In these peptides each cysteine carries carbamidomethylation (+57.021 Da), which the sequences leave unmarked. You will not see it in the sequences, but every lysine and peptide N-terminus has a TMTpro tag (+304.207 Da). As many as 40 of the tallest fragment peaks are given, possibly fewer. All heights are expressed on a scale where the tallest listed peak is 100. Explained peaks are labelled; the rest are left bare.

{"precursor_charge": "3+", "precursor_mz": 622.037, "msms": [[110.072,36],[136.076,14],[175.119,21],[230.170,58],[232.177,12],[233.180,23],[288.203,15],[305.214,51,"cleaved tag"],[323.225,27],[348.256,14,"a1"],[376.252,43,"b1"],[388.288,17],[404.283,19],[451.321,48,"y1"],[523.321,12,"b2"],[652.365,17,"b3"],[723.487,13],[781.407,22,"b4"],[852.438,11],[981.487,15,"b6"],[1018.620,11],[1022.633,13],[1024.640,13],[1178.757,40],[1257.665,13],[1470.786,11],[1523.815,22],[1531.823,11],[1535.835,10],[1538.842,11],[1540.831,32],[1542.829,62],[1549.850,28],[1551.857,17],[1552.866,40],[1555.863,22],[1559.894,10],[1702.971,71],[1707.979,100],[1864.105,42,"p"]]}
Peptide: AFQ[Deamidated]EEAKK (confidence 99%)
Modified residues: deamidation on Q3 | Theoretical neutral mass: 1863.0923 Da | Backbone bonds with an ion: 6 of 7 | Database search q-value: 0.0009 | From protein: Cytospin-A (SPECC1L, Q69YQ0) | Residues: 653-660 | Measured neutral mass: 1863.089 Da

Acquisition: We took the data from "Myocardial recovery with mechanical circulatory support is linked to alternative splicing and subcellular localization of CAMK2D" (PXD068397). organism=Homo sapiens. The digestion used trypsin. The instrument used was Q Exactive HF-X. These are deconvoluted peaks, so an ion of higher charge, the precursor included, can appear at its 1+ m/z.